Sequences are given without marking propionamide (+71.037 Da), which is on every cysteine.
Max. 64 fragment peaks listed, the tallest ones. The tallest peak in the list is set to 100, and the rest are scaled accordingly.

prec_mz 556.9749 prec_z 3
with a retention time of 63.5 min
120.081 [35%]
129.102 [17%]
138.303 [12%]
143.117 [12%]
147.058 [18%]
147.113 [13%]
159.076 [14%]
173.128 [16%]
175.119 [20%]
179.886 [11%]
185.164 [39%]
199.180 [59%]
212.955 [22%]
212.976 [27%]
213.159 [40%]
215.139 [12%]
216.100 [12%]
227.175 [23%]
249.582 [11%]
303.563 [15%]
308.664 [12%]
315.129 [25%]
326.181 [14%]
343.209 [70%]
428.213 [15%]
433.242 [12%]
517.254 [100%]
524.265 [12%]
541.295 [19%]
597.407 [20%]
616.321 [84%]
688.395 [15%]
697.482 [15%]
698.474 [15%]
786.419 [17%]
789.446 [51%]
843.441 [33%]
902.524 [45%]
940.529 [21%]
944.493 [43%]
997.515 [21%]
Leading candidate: LLDAQLATGGLVCPAR
Conf.: almost certain
Mods: only the fixed ones; Precursor mass error: -0.0 ppm; Share of listed intensity explained: 61%; Bonds covered: 9 of 15; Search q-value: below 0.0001; Source protein: Epiplakin 1 (EPPK1, A0A3Q1LMV9); Residues: 393-408; Taxon: Bos taurus; Observed mass: 1667.903 Da; Order not fixed by the main ion series: D3-Q5, L6-A7, G10-L11, P14-A15
Explained peaks:
120.081 [35%] unassigned
129.102 [17%] unassigned
138.303 [12%] unassigned
143.117 [12%] unassigned
147.058 [18%] unassigned
147.113 [13%] unassigned
159.076 [14%] int TG
173.128 [16%] unassigned
175.119 [20%] y1+
179.886 [11%] unassigned
185.164 [39%] int LV-CO
199.180 [59%] a2+
212.955 [22%] unassigned
212.976 [27%] unassigned
213.159 [40%] int LV
215.139 [12%] unassigned
216.100 [12%] unassigned
227.175 [23%] b2+
249.582 [11%] unassigned
303.563 [15%] unassigned
308.664 [12%] y5++
315.129 [25%] int DAQ
326.181 [14%] y3-NH3+
343.209 [70%] y3+
428.213 [15%] int LDAQ
433.242 [12%] unassigned
517.254 [100%] y4+
524.265 [12%] b5-NH3+
541.295 [19%] b5+
597.407 [20%] unassigned
616.321 [84%] y5+
688.395 [15%] unassigned
697.482 [15%] unassigned
698.474 [15%] unassigned
786.419 [17%] y7+
789.446 [51%] unassigned
843.441 [33%] y8+
902.524 [45%] unassigned
940.529 [21%] unassigned
944.493 [43%] y9+
997.515 [21%] y10-H2O+

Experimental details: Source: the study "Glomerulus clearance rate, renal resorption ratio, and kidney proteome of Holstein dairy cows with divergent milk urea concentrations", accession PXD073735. Material from Bos taurus was analysed. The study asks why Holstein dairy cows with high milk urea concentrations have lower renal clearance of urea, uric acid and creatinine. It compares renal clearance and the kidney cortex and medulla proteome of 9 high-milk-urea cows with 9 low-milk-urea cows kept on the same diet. The sample: strain: German Holstein; material: kidney cortex and medulla; medium: total mixed ration, 15% crude protein. The proteins had been digested by trypsin. Measured on Q Exactive HF.